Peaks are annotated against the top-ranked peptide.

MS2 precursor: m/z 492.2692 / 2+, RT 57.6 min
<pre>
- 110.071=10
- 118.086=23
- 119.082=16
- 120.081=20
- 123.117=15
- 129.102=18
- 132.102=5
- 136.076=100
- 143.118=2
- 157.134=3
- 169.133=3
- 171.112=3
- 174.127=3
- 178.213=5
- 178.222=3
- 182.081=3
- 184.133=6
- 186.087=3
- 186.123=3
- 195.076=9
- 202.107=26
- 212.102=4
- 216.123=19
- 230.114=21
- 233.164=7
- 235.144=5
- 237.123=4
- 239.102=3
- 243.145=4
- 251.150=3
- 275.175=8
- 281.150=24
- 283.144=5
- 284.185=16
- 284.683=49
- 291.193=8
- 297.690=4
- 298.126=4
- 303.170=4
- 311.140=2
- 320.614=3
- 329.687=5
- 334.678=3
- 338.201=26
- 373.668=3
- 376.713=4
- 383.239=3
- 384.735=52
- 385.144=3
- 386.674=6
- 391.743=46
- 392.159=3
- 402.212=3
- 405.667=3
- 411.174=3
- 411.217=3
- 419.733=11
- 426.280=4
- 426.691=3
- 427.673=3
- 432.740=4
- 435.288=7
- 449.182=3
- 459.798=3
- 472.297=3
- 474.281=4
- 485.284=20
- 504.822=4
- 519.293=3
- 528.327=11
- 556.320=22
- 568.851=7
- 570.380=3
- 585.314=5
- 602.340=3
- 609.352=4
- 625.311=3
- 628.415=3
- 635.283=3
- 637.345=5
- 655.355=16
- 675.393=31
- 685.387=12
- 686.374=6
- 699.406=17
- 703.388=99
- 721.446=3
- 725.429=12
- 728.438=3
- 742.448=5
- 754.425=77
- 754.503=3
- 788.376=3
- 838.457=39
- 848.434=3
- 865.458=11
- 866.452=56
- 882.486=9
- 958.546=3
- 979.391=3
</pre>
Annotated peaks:
y1+ +V: 118.086
y2+ +Y: 281.150
y5+ +RAF: 655.355
y6+ +V: 754.425
y7+ +Q: 882.486
b2+ +TQ: 230.114
b4+ +VR: 485.284
b4++: 243.145
b5+ +A: 556.320
b6+ +F: 703.388
b7+ +Y: 866.452
y7-NH3+: 865.458
b2-H2O+: 212.102
b7-H2O+: 848.434
a5+: 528.327
a6+: 675.393
a7+: 838.457
FY-CO internal: 283.144
FY internal: 311.140
VRAF internal: 474.281
imm F: 120.081
imm Y: 136.076
Proposed sequence: TQVRAFYV - 99%
Modified residues: none
Chemical formula: C46H70N12O12
Calculated mass: 982.5236 Da
Backbone bonds with an ion: 7 of 7
Protein match: Catalase (CAT, P04040)
Position in protein: 441-448
Protein's organism: Homo sapiens
Residues whose order the peaks leave open: none

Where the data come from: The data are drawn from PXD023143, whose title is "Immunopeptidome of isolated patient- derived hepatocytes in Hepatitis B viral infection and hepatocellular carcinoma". The biological material was derived from Homo sapiens. Sample conditions: extract: HLA-I bound peptides (immunoprecipitation). The peptides were not produced by a protease digestion step. Which instrument and fragmentation? Orbitrap Fusion Lumos and HCD.